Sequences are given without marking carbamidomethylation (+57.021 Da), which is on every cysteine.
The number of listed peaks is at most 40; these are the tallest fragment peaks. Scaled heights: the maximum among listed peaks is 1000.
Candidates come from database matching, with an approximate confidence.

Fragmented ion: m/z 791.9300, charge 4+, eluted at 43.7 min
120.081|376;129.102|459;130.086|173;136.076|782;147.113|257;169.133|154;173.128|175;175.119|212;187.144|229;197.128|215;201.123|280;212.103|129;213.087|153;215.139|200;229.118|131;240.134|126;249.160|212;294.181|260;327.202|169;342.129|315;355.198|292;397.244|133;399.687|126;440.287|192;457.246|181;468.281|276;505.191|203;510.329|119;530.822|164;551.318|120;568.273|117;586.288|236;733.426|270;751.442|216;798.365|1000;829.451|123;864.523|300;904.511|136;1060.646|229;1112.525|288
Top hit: LPSGLPVSLLTLYLDNNKISNIPDEYFK with an M+1 precursor
Certainty: 0.90
Also possible: none
Modifications: none
Elemental formula: C147H231N33O44
Calculated monoisotopic mass: 3162.6853 Da
Backbone bonds with an ion: 10 of 27
Precursor neutral mass: 3163.691 Da (M+1 peak)
Explained peaks:
120.081 → imm(F)
129.102 → y1-H2O
130.086 → y1-NH3
136.076 → imm(Y)
147.113 → y1
169.133 → int(PV-CO)
173.128 → int(SL-CO)
187.144 → int(LT-CO)
197.128 → int(PV)
201.123 → int(SL)
213.087 → int(PD)
215.139 → int(LT)
229.118 → int(LD)
294.181 → y2
327.202 → a4
342.129 → int(PDE)
355.198 → b4
397.244 → int(LPVS)
399.687 → y6²⁺
440.287 → a5
457.246 → y3
468.281 → b5
505.191 → int(PDEY)
510.329 → int(PVSLL)
551.318 → int(PSGLPV)
568.273 → y4-H2O
586.288 → y4
733.426 → b8-H2O
751.442 → b8
798.365 → y6
864.523 → b9
1060.646 → b11-H2O
1112.525 → y9

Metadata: The sample material stems from Homo sapiens. Sample details: material: tumor-near breast tissue section; clinical group: breast adenocarcinoma; method: label-free LC-MS/MS, Q Exactive. For digestion, trypsin was used. For these spectra the fragmentation method was HCD.